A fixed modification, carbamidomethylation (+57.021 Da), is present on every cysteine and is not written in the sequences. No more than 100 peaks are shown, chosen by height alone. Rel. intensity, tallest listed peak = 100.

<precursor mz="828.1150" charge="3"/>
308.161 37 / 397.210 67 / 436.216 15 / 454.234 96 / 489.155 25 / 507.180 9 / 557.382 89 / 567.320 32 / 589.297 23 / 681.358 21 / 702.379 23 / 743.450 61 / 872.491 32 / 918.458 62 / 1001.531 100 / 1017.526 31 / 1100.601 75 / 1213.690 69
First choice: [-17.0265]-QTLAGLNPYSIQLVEEWPLISK - fairly high
PTMs: cyclisation to pyroglutamate on the N-terminus
Formula: C116H180N26O34
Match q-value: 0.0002
Neutral mass: 2481.323 Da
Order not shown by the fragments: Q1-A4, P8-Q12, W17-K22
Peaks accounted for: 1001.53 y8, 454.23 b5, 1100.60 y9, 1213.69 y10, 397.21 b4, 743.45 y6, 308.16 b3-H2O, 872.49 y7, 567.32 b6, 589.30 internal-PYSIQ, 681.36 b7, 436.22 b5-H2O

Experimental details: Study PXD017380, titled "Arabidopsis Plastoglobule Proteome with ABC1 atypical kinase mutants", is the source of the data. Taxonomy: Arabidopsis thaliana. Experimental condition: strain: Col-0; time: 2.5 weeks growth; medium: soil, 16 hour photoperiod. Peptides were generated by digestion with trypsin. Mass spectrometer used: Q Exactive.